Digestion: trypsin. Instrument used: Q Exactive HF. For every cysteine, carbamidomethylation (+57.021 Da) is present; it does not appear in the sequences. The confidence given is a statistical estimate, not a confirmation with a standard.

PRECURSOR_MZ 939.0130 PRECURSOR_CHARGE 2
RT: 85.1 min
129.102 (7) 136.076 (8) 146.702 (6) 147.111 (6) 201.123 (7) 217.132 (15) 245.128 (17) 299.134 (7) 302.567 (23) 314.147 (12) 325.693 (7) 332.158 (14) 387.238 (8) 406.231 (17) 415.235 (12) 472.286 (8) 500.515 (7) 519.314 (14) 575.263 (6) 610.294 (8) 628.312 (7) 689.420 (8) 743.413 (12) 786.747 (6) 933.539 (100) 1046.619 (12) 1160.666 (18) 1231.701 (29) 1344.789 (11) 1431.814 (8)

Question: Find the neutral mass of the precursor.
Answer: In daltons, 1876.011, from (m/z − 1.00728) × 2.

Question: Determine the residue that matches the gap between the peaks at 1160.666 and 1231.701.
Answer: Difference 71.035, in line with alanine (A) (residue mass 71.037).

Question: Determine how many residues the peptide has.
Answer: Number of residues: 18.

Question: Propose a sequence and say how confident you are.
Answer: NSPFSLANIPFGIITSAK
Assignment confidence: almost certain, 99%

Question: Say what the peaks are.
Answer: 933.539 [y(9)+] | 1231.701 [y(12)+] | 1160.666 [y(11)+] | 245.128 [internal-PF] | 406.231 [y(4)+] | 217.132 [internal-PF-CO] | 332.158 [internal-SPF] | 519.314 [y(5)+] | 415.235 [internal-IPFG] | 314.147 [internal-SPF-H2O] | 1046.619 [y(10)+] | 1344.789 [y(13)+] | 1431.814 [y(14)+] | 689.420 [y(7)+] | 129.102 [y(1)-H2O+] | 201.123 [y(2)-NH3+] | 628.312 [b(6)-H2O+] | 299.134 [b(3)+] | 147.111 [y(1)+]

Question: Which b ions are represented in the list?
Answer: b3.

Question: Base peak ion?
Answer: Ion y(9)+ is the peak at m/z 933.539: the last 9 residues (PFGIITSAK), charge 1+.